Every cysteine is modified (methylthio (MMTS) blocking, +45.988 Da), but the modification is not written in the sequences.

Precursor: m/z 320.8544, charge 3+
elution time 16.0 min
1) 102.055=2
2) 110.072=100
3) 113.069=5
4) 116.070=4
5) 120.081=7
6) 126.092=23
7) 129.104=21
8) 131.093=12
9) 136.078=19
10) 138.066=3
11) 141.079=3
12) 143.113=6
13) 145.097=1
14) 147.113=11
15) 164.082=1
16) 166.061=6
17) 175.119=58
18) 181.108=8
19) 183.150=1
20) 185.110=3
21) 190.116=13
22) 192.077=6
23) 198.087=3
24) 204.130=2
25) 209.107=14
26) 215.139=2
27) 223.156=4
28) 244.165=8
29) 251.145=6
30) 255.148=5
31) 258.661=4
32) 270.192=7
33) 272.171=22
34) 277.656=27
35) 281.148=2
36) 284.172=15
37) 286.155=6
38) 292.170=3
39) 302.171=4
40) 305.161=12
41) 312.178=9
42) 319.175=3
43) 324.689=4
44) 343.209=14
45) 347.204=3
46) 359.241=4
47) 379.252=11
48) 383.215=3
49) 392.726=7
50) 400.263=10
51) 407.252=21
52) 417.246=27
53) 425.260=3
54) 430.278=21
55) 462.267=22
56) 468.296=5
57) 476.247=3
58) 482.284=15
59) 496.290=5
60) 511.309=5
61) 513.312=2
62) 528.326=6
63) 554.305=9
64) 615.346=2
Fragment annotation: {"y1": 175.119, "y3": 417.246, "y4": 554.305, "y4++": 277.656, "b2": 270.192, "b3": 407.252, "b3++": 204.130, "y2-H2O": 286.155, "a3": 379.252, "imm E": 102.055, "imm H": 110.072}
Peptide: RLHHLER
Reliability: likely
Precursor neutral mass: 959.541 Da

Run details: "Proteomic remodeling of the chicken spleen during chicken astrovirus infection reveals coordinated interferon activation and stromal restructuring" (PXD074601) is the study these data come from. The sample was prepared from Gallus gallus. Sample details: strain: specific-pathogen-free White Leghorn; material: spleen; time: 4 days post-infection. Digestion of the proteins employed trypsin. The instrument in this experiment was Q Exactive.